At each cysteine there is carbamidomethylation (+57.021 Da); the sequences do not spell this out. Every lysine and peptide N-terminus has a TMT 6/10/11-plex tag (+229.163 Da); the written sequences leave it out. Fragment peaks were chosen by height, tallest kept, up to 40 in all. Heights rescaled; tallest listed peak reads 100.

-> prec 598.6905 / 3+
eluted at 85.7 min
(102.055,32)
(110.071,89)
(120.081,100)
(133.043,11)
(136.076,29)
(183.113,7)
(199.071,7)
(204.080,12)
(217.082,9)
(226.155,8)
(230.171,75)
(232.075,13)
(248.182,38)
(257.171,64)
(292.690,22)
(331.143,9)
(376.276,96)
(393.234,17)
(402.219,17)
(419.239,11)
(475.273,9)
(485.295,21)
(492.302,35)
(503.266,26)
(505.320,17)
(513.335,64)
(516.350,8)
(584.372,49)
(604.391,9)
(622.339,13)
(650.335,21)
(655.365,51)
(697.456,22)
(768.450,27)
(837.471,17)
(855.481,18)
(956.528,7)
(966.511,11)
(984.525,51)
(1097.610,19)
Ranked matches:
- YVYISELLAHK - almost certain
Modified residues: only the fixed ones; Calculated monoisotopic mass: 1793.0493 Da; Share of listed intensity explained: 70%; Protein match: Paraoxonase (PON1, A0A8C0NUH5); Location: 234-244; Protein's organism: Canis lupus
Fragment matches: imm(E) (102.055); imm(H) (110.071); imm(Y) (136.076); internal SE-H2O (199.071); internal SE (217.082); intact tag (230.171); y2^2 (257.171); y3^2 (292.690); y1 (376.276); b1 (393.234); b2 (492.302); y2 (513.335); y3 (584.372); b3 (655.365); y4 (697.456); b4 (768.450); b5-H2O (837.471); b5 (855.481); a6 (956.528); b6-H2O (966.511); b6 (984.525); b7 (1097.610)

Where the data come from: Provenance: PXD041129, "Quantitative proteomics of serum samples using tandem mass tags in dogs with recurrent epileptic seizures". The sample was prepared from Canis lupus. Recorded for this sample: material: serum. Digestion enzyme: trypsin. Instrument: Q Exactive.